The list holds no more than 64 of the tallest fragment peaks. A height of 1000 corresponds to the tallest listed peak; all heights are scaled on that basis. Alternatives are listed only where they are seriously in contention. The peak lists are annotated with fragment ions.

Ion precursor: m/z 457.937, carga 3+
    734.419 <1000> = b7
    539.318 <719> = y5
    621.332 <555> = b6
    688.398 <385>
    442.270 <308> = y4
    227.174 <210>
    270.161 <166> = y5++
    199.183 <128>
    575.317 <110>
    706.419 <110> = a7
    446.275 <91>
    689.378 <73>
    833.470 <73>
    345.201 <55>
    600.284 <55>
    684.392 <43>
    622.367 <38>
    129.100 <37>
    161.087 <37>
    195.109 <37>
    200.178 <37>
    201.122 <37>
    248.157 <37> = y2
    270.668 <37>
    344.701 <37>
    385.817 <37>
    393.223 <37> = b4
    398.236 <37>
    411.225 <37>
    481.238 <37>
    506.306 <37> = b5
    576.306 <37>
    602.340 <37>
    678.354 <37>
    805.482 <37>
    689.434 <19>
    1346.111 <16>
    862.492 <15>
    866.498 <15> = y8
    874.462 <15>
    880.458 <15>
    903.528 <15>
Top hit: HGVVLDLVPPPTK (99%)
Modifications: none
Bond coverage: 7 of 12
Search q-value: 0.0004
Organism: Cicer arietinum

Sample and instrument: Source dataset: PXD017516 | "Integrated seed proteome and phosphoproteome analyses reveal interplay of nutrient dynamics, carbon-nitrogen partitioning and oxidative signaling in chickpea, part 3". Species sampled: Cicer arietinum. The digestion used trypsin. MS instrument: TripleTOF 6600.